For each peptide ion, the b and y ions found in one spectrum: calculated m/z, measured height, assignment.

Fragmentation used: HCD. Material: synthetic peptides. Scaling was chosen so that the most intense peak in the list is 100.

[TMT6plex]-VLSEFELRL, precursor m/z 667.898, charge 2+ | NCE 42
658.397:100 b4, 401.287:78 y3, 329.239:76 b1,
288.203:74 y2, 934.508:64 b6, 805.466:51 b5,
893.473:49 y7, 442.323:37 b2, 1006.557:34 y8,
529.355:26 b3, 677.398:24 y5, 602.350:11 b8^2,
132.102:6 y1

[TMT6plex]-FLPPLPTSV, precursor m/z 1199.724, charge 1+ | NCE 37
377.239:100 b1, 490.323:70 b2, 710.408:35 y7,
403.219:24 y4, 587.375:11 b3, 797.512:4 b5,
613.356:3 y6, 205.118:2 y2, 306.166:2 y3,
516.303:2 y5

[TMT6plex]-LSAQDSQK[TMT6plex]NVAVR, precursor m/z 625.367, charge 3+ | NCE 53
175.119:100 y1, 430.286:55 b2, 343.254:52 b1,
501.323:37 b3, 744.409:26 b5, 345.224:15 y3,
629.382:13 b4, 444.293:11 y4, 274.187:9 y2,
558.336:9 y5, 831.441:7 b6, 959.500:5 b7,
715.904:4 b9^2, 565.846:2 y8^2, 658.882:2 b8^2,
1130.684:2 y8

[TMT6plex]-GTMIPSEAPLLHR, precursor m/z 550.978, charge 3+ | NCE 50
388.239:100 b2, 519.280:80 b3, 175.119:35 y1,
287.192:21 b1, 632.364:18 b4, 635.399:16 y5,
425.262:10 y3, 312.178:9 y2, 538.346:9 y4,
706.436:7 y6, 922.510:3 y8, 835.478:2 y7,
318.203:1 y5^2, 1019.563:1 y9

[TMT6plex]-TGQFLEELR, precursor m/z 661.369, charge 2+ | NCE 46
175.119:100 y1, 516.298:98 b3, 288.203:70 y2,
663.366:55 b4, 388.239:24 b2, 331.218:17 b1,
417.246:15 y3, 776.450:15 b5, 905.493:9 b6,
546.288:5 y4, 659.372:4 y5, 806.441:4 y6,
991.521:4 y8, 1034.536:2 b7, 1147.620:2 b8

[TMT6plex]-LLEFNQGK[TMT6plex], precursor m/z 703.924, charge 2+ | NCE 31
343.254:100 b1, 1064.594:99 y7, 585.381:95 b3,
822.467:75 y5, 951.510:64 y6, 456.338:63 b2,
675.399:59 y4, 433.297:44 y2, 732.449:36 b4,
846.492:32 b5, 974.551:26 b6, 561.356:25 y3,
376.276:20 y1, 1031.572:10 b7

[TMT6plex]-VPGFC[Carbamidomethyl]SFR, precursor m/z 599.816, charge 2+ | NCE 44
329.239:100 b1, 870.393:90 y7, 175.119:63 y1,
483.313:37 b3, 630.381:20 b4, 773.340:15 y6,
322.187:13 y2, 409.219:12 y3, 569.250:8 y4,
716.318:5 y5, 790.412:5 b5, 877.444:5 b6,
426.291:2 b2, 435.700:1 y7^2

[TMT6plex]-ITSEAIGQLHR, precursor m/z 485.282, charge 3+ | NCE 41
660.377:100 b4, 610.342:78 y5, 175.119:52 y1,
731.414:42 b5, 531.334:29 b3, 343.254:25 b1,
444.302:23 b2, 312.178:19 y2, 425.262:19 y3,
723.426:14 y6, 553.320:10 y4, 794.463:4 y7,
156.593:3 y2^2, 305.675:3 y5^2

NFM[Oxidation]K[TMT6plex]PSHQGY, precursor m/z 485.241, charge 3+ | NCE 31
688.305:100 y6, 523.285:48 y7^2, 596.803:35 y8^2,
182.081:29 y1, 504.220:24 y4, 262.119:14 b2,
591.252:10 y5, 367.161:9 y3, 409.154:9 b3,
344.656:7 y6^2, 239.103:5 y2, 544.281:4 b7^2

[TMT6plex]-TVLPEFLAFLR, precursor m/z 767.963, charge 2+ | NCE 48
331.218:100 b1, 175.119:71 y1, 430.286:71 b2,
543.370:66 b3, 769.466:41 b5, 916.534:14 b6,
766.461:13 y6, 288.203:11 y2, 992.556:9 y8,
506.309:8 y4, 435.271:7 y3, 619.393:4 y5,
1105.641:3 y9, 640.423:2 b4, 895.504:2 y7,
1029.618:2 b7, 1204.709:2 y10, 1100.655:1 b8

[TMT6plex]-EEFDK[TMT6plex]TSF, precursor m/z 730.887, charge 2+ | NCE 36
750.351:100 b4, 711.424:67 y4, 488.255:41 b2,
359.213:32 b1, 1102.562:22 y7, 635.324:19 b3,
826.451:18 y5, 973.519:18 y6, 604.832:17 b6^2,
554.308:14 b5^2, 648.348:14 b7^2, 166.086:5 y1

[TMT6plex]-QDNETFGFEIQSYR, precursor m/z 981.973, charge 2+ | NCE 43
473.256:100 b2, 175.119:85 y1, 358.229:56 b1,
716.341:48 b4, 666.357:43 y5, 1021.479:43 b7,
587.299:36 b3, 817.389:35 b5, 338.182:26 y2,
425.214:25 y3, 964.457:18 b6, 553.273:14 y4,
999.489:12 y8, 1146.558:10 y9, 1168.547:10 b8,
1247.605:10 y10, 1490.691:9 y12, 795.400:8 y6,
1297.590:8 b9, 942.468:5 y7